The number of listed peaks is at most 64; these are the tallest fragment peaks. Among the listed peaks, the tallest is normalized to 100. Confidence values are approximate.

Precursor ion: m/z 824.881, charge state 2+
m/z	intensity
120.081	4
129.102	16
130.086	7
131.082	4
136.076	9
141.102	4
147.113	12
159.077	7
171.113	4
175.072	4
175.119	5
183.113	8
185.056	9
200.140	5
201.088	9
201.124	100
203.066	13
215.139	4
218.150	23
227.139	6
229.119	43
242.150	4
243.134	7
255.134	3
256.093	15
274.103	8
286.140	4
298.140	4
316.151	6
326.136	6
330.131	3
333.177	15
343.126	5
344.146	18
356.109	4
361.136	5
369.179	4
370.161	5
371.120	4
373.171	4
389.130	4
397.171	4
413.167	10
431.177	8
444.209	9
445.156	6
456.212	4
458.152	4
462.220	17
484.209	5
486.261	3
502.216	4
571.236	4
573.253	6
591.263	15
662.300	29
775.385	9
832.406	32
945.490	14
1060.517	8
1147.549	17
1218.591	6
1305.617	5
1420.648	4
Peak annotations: 147.113 y1; 218.150 y2; 333.177 y3; 462.220 y4; 591.263 y5; 662.300 y6; 775.385 y7; 832.406 y8; 945.490 y9; 1060.517 y10; 1147.549 y11; 1218.591 y12; 1305.617 y13; 1420.648 y14; 229.119 b2; 344.146 b3; 431.177 b4; 502.216 b5; 129.102 y1-H2O; 130.086 y1-NH3; 200.140 y2-H2O; 444.209 y4-H2O; 573.253 y5-H2O; 326.136 b3-H2O; 413.167 b4-H2O; 484.209 b5-H2O; 571.236 b6-H2O; 201.124 a2; 316.151 a3; 131.082 SA-CO internal; 159.077 SA internal; 171.113 LG internal; 175.072 DS-CO internal; 185.056 DS-H2O internal; 201.088 AE internal; 203.066 DS internal; 242.150 GLA internal; 256.093 DSA-H2O internal; 274.103 DSA internal; 286.140 DLG internal; 330.131 AEE internal; 361.136 DSAS internal; 373.171 SDLG internal; 445.156 AEED internal
Best match: DLDSASDLGLAEEDAK, very strong
Mods: none; Calculated monoisotopic mass: 1647.7475 Da; Explained intensity: 85%; Bond coverage: 14 of 15; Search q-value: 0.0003; Neutral mass: 1647.747 Da

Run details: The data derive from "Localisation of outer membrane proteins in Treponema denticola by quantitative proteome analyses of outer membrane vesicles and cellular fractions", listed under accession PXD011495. The sample was prepared from Treponema denticola ATCC 35405. Sample details: strain: ATCC 35405. Enzyme: trypsin. Instrument = Q Exactive; fragmentation = HCD.